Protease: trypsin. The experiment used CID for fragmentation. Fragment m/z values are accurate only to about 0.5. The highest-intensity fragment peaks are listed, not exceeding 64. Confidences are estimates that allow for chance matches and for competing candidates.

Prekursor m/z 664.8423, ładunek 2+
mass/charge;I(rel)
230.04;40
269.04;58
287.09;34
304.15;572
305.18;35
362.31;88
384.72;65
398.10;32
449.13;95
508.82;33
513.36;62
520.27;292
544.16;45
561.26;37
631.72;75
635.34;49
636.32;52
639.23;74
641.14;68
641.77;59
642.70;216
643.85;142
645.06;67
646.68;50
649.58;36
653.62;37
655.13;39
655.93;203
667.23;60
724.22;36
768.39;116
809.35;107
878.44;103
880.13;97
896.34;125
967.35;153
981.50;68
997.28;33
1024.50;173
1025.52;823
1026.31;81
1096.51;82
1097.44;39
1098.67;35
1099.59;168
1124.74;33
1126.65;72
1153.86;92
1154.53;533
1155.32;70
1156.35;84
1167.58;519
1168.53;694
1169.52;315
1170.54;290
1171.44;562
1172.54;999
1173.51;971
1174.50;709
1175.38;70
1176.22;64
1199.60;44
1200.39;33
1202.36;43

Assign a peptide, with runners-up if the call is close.
(itraq8)-GSAFTQEER
Match confidence: very strong
Runners-up: none close

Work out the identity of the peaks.
1025.52 -> b7 | 304.15 -> y2 | 1154.53 -> b8 | 520.27 -> b3 | 655.93 -> p-H2O++ | 967.35 -> y8 | 896.34 -> b6 | 768.39 -> b5 | 809.35 -> y6 | 878.44 -> b6-H2O | 449.13 -> b2 | 362.31 -> b1 | 667.23 -> b4 | 544.16 -> y4-NH3 | 561.26 -> y4 | 287.09 -> y2-NH3

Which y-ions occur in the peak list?
y2, y4, y6 and y8.